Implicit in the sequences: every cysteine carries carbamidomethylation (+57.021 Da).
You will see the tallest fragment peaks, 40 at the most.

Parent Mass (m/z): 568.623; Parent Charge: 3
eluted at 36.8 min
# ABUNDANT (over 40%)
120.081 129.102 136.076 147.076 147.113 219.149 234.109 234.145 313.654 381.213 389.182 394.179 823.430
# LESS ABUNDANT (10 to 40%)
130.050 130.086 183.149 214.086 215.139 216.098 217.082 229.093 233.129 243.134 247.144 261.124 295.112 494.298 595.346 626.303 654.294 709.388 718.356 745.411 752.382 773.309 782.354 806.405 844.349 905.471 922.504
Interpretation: VFM[+15.9949]PYQVNNTLFSK (prob. 0.99)
Molecular formula: C79H118N18O22S
Theoretical neutral mass: 1702.8389 Da
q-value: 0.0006
Protein match: Ornithine carbamoyltransferase (Cthe_1869, A3DGL1)
Location: 241-254
Neutral mass: 1702.847 Da
Assignments:
147.113 → y1
234.145 → y2
381.213 → y3
494.298 → y4
595.346 → y5
709.388 → y6
823.430 → y7
922.504 → y8
247.144 → b2
394.179 → b3
654.294 → b5
782.354 → b6
129.102 → y1-H2O
130.086 → y1-NH3
806.405 → y7-NH3
905.471 → y8-NH3
718.356 → b6-CH4SO
219.149 → a2
626.303 → a5
215.139 → int(TL)
216.098 → int(NT)
229.093 → int(NN)
233.129 → int(PY-CO)
261.124 → int(PY)
295.112 → int(FM[+15.9949])
389.182 → int(PYQ)
120.081 → immonium F
136.076 → immonium Y

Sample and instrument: Sample details: organism: SEM1b microbial consortium (Ruminiclostridium thermocellum, Coprothermobacter proteolyticus, Methanothermobacter thermautotrophicus and others); material: cells from culture; medium: spruce cellulose medium; time: 38 h. Proteins were proteolysed with trypsin. Recorded with HCD fragmentation (instrument: Q Exactive).